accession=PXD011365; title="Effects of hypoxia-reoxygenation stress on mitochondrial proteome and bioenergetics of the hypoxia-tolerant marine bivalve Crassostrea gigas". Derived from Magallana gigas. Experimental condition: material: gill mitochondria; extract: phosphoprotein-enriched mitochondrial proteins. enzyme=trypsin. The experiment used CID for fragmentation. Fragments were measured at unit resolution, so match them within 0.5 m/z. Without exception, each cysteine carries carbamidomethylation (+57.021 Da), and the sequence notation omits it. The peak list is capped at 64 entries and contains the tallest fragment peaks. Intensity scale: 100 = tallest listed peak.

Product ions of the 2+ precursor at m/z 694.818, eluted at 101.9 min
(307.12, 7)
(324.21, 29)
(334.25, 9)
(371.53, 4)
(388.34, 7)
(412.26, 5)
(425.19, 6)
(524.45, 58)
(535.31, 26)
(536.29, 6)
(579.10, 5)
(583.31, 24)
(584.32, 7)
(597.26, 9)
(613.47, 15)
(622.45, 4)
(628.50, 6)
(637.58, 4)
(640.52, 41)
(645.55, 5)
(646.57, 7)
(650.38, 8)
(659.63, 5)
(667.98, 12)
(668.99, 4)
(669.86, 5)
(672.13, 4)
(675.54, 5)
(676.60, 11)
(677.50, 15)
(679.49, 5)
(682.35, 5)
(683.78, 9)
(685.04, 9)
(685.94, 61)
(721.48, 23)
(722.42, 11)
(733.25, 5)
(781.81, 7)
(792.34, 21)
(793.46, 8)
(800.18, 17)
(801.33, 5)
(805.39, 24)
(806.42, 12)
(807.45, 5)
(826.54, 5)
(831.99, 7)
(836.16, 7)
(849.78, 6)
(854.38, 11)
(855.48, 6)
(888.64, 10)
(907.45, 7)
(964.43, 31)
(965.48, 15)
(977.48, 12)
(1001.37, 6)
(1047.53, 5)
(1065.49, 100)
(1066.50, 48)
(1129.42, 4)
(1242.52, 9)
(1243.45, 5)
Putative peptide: YCTGDAWFQIK
Confidence in the match: near certain
Mods: only the fixed ones
Chemical formula: C64H89N15O18S
Calculated monoisotopic mass: 1387.6231 Da
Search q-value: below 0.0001
Protein match: Delta(3,5)-Delta(2,4)-dienoyl-CoA isomerase, mitochondrial (A0A8W8HWJ5)
Location: 177-187
Organism: Magallana gigas
Measured neutral mass: 1387.621 Da
Order taken from the database: none
Identified fragments:
324.21  b2
388.34  y3
425.19  b3
524.45  y9-H2O²⁺
535.31  y4
536.29  y4+i
579.10  b5-H2O
597.26  b5
613.47  y10²⁺
667.98  b6
668.99  b6+i
685.94  prec-H2O²⁺
721.48  y5
722.42  y5+i
792.34  y6
793.46  y6+i
836.16  b7-H2O
854.38  b7
855.48  b7+i
907.45  y7
964.43  y8
965.48  y8+i
1001.37  b8
1047.53  y9-H2O
1065.49  y9
1066.50  y9+i
1129.42  b9
1242.52  b10
1243.45  b10+i